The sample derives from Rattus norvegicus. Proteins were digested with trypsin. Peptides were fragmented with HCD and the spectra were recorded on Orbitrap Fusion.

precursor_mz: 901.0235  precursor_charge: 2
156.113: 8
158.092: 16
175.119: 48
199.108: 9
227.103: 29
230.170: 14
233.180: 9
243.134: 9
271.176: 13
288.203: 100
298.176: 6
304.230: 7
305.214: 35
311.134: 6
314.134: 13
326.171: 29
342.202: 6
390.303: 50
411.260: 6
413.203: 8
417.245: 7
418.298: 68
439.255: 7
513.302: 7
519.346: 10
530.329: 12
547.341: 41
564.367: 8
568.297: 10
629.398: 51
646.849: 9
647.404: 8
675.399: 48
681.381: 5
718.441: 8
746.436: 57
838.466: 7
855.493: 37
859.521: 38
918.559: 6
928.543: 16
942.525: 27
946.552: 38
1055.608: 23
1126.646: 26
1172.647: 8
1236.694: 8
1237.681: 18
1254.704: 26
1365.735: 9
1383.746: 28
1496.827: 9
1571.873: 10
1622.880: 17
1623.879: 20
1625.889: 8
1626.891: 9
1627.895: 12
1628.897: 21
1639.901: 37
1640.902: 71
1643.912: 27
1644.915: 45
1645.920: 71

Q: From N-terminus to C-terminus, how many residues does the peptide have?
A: Residues: 13.

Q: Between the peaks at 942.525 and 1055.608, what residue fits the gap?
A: That is a gap of 113.083, so it matches leucine or isoleucine (L/I) (residue mass 113.084).

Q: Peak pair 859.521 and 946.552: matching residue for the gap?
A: The gap amounts to 87.031; the matching residue is serine (S) at residue mass 87.032.

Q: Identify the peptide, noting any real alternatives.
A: [+304.2071]-LEQALSPEVLELR (confidence 0.99)

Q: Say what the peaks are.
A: 288.203 -> y(2) | 418.298 -> b(1) | 746.436 -> b(4) | 629.398 -> y(5) | 390.303 -> a(1) | 675.399 -> b(3) | 175.119 -> y(1) | 547.341 -> b(2) | 946.552 -> b(6) | 859.521 -> b(5) | 855.493 -> y(7) | 305.214 -> tag ion | 227.103 -> internal PE | 326.171 -> internal PEV | 1383.746 -> y(12) | 942.525 -> y(8) | 1254.704 -> y(11) | 1126.646 -> y(10) | 1055.608 -> y(9) | 1237.681 -> y(11)-NH3 | 158.092 -> y(1)-NH3 | 928.543 -> b(6)-H2O | 271.176 -> y(2)-NH3 | 314.134 -> internal SPE | 530.329 -> y(4) | 519.346 -> a(2) | 568.297 -> internal PEVLE | 243.134 -> internal LE | 1496.827 -> b(11)-NH3 | 1365.735 -> y(12)-H2O | 199.108 -> internal PE-CO | 647.404 -> a(3) | 413.203 -> internal SPEV | 1172.647 -> b(8) | 718.441 -> a(4) | 1236.694 -> y(11)-H2O | 417.245 -> y(3) | 838.466 -> y(7)-NH3 | 513.302 -> y(4)-NH3 | 439.255 -> internal PEVL | 918.559 -> a(6) | 298.176 -> internal LSP | 342.202 -> internal EVL | 681.381 -> internal PEVLEL

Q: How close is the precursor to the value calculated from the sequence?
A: Calc. m/z 901.0232, error +0.4 ppm.